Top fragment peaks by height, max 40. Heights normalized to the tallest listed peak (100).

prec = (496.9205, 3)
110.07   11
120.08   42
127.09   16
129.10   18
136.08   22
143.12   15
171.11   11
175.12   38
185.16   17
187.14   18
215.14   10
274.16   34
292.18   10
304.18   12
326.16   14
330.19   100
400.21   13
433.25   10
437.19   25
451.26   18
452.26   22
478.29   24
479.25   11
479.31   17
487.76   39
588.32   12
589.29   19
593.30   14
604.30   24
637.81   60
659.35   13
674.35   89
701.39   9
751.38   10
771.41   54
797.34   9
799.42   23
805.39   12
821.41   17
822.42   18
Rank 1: ITPSREPDDGFVR
Confidence: confident
Monoisotopic mass: 1487.7369 Da | Source protein: Probable helicase HelY (helY, P9WMR1) | Organism: Mycobacterium tuberculosis | Neutral mass: 1487.740 Da
Peaks accounted for: 637.81 = y11++, 120.08 = imm. F, 175.12 = y1, 478.29 = y4, 589.29 = y10++, 187.14 = a2, 593.30 = y5, 805.39 = y7, 215.14 = b2

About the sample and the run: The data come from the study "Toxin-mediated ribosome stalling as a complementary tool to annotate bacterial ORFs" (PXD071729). Taxonomy: Mycobacterium tuberculosis H37Rv. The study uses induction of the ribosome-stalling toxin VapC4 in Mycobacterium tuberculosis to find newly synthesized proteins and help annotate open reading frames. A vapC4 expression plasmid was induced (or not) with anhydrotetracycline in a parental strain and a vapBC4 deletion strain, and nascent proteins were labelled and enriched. Enzyme: trypsin. Analysis was carried out on Orbitrap Eclipse.